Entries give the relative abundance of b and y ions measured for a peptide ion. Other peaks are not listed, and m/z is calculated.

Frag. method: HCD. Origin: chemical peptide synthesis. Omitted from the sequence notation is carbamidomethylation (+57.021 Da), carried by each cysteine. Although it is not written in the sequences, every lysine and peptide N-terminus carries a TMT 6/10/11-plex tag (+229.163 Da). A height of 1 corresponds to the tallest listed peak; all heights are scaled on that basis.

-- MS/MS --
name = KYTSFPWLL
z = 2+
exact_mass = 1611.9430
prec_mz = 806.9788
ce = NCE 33
245.186;0.06 (y2)
469.789;0.11 (b4^2)
528.318;0.15 (y4)
543.323;0.77 (b5^2)
587.428;0.04 (b1)
591.850;0.31 (b6^2)
675.386;0.02 (y5)
684.889;1.00 (b7^2)
741.431;0.51 (b8^2)
851.539;0.03 (b3)
938.571;0.09 (b4)
1085.640;0.25 (b5)
1368.772;0.04 (b7)

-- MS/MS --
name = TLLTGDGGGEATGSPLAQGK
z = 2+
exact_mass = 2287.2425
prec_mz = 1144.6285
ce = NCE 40
331.218;0.88 (b1)
376.276;0.73 (y1)
433.297;0.62 (y2)
444.302;1.00 (b2)
557.386;0.73 (b3)
561.356;0.38 (y3)
632.393;0.45 (y4)
658.434;0.29 (b4)
715.455;0.17 (b5)
745.477;0.08 (y5)
830.482;0.62 (b6)
842.530;0.79 (y6)
887.504;0.11 (b7)
929.562;0.13 (y7)
944.525;0.11 (b8)
986.583;0.20 (y8)
1001.547;0.18 (b9)
1087.631;0.16 (y9)
1130.589;0.30 (b10)
1158.668;0.09 (y10)
1201.626;0.18 (b11)
1302.674;0.10 (b12)
1359.695;0.11 (b13)
1446.727;0.10 (b14)
1458.775;0.13 (y14)

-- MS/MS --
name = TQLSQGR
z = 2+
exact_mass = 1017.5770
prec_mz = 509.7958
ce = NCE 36
175.119;0.65 (y1)
232.140;0.10 (y2)
331.218;0.39 (b1)
360.199;0.09 (y3)
447.231;0.17 (y4)
459.276;1.00 (b2)
560.315;0.32 (y5)
572.361;0.75 (b3)
659.393;0.89 (b4)
688.374;0.37 (y6)
787.451;0.49 (b5)
844.473;0.60 (b6)

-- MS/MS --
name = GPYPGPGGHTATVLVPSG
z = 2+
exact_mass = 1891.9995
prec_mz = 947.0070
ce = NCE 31
260.124;0.30 (y3)
287.192;0.03 (b1)
359.193;0.05 (y4)
525.272;0.22 (b9^2)
547.308;0.14 (b3)
575.796;0.38 (b10^2)
611.314;0.44 (b11^2)
661.838;1.00 (b12^2)
701.382;0.05 (b5)
711.372;0.71 (b13^2)
767.914;0.81 (b14^2)
817.449;0.13 (b15^2)
855.456;0.02 (b7)
912.478;0.05 (b8)
1049.537;0.05 (b9)
1322.669;0.02 (b12)
1421.737;0.02 (b13)
1534.822;0.03 (b14)
1633.890;0.03 (b15)

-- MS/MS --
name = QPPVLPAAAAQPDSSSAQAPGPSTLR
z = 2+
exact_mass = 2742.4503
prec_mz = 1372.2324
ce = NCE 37
175.119;0.06 (y1)
288.203;0.02 (y2)
358.229;1.00 (b1)
455.282;0.13 (b2)
552.334;0.02 (b3)
573.336;0.04 (y5)
630.357;0.03 (y6)
651.403;0.28 (b4)
727.410;0.23 (y7)
764.487;0.23 (b5)
798.447;0.09 (y8)
926.505;0.02 (y9)
932.577;0.03 (b7)
990.493;0.02 (y21^2)
997.543;0.04 (y10)
1003.614;0.03 (b8)
1074.651;0.03 (b9)
1084.575;0.02 (y11)
1145.688;0.02 (b10)
1171.607;0.02 (y12)
1193.622;0.17 (y25^2)
1258.639;0.27 (y13)
1273.747;0.02 (b11)
1470.718;0.16 (y15)
1598.777;0.02 (y16)
1669.814;0.04 (y17)
1740.851;0.02 (y18)
1979.978;0.05 (y21)

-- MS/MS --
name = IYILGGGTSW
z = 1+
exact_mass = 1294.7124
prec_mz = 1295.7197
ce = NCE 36
205.097;0.01 (y1)
292.129;0.02 (y2)
343.254;0.54 (b1)
506.318;1.00 (b2)
619.402;0.52 (b3)
732.486;0.17 (b4)
789.507;0.09 (b5)
846.529;0.06 (b6)
903.550;0.06 (b7)
1004.598;0.02 (b8)

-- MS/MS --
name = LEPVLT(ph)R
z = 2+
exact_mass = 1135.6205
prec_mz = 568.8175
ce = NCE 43
175.119;0.36 (y1)
343.254;0.46 (b1)
472.297;1.00 (b2)
569.350;0.32 (b3)
668.418;0.39 (b4)
781.502;0.06 (b5)